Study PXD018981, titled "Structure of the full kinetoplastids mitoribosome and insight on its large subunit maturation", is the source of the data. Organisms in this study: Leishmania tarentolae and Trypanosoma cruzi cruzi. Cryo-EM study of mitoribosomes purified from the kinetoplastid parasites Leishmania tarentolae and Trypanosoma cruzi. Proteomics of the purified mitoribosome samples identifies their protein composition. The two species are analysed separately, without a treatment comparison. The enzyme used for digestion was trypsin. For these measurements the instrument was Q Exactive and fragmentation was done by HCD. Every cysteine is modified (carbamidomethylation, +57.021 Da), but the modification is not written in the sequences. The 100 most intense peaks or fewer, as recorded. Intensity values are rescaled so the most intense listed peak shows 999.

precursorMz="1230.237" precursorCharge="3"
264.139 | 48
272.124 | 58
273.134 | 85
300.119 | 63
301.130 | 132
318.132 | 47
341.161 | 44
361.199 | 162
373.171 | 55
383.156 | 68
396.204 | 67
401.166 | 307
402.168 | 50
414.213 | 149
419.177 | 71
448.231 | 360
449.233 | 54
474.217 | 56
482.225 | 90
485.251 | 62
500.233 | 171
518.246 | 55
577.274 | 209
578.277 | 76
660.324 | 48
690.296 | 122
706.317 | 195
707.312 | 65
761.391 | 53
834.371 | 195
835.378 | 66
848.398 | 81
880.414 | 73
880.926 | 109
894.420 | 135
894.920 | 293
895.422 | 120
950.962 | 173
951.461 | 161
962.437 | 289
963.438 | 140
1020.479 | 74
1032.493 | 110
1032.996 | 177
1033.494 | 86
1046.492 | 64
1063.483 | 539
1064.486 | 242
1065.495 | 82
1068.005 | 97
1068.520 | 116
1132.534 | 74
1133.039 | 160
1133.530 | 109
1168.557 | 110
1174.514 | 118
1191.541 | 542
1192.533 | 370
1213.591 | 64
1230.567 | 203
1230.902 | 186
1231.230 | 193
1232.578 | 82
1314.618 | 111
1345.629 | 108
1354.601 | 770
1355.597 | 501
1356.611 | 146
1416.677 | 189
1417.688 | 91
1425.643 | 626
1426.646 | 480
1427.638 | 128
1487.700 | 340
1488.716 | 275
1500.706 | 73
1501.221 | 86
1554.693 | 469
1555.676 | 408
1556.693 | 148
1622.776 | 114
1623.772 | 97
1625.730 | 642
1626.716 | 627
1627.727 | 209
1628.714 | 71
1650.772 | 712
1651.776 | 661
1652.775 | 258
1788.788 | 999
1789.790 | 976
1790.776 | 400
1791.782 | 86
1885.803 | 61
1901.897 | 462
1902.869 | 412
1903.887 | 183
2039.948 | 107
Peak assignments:
ion	m/z
y2 +WR	361.199
y3 +S	448.231
y4 +E	577.274
y5 +E	706.317
y6 +Q	834.371
y7 +Q	962.437
y8 +T	1063.483
y9 +Q	1191.541
y10 +Y	1354.601
y11 +A	1425.643
y12 +E	1554.693
y13 +A	1625.730
y14 +Y	1788.788
b3 +SET	318.132
b4 +T	419.177
b5 +V	518.246
b7 +GD	690.296
b13	1345.629
b14 +A	1416.677
b15 +A	1487.700
b16 +Y	1650.772
b17(2+) +H	894.420
b18(2+) +L	950.962
b19(2+) +Y	1032.493
b20(2+) +A	1068.005
b21(2+) +E	1132.534
y9-17	1174.514
b3-18	300.119
b4-18	401.166
b5-18	500.233
a16	1622.776
VGD internal	272.124
YH-28 internal	273.134
YH internal	301.130
TVGD internal	373.171
YHL internal	414.213
AYHL internal	485.251
b4-18 M+1	402.168
y3 M+1	449.233
y4 M+1	578.277
y6 M+1	835.378
b18(2+) M+1	951.461
y7 M+1	963.438
b19(2+) M+1	1032.996
b19(2+) M+2	1033.494
y8 M+1	1064.486
y8 M+2	1065.495
b21(2+) M+1	1133.039
y10 M+1	1355.597
y10 M+2	1356.611
b14 M+1	1417.688
y11 M+1	1426.646
y11 M+2	1427.638
b15 M+1	1488.716
a16 M+1	1623.772
b16 M+1	1651.776
b16 M+2	1652.775
y14 M+1	1789.790
Candidate sequences: {"SETTVGDGTNRNLAAYHLYAEAYQTQQEESWR": "confident"}
Modified residues: none
Elemental formula: C158H234N46O57
Theoretical neutral mass: 3687.6826 Da
Cleavages seen: 22 of 31
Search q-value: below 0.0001
Protein's organism: Leishmania tarentolae
Order taken from the database: S1-T3, G6-D7, G8-L13, W31-R32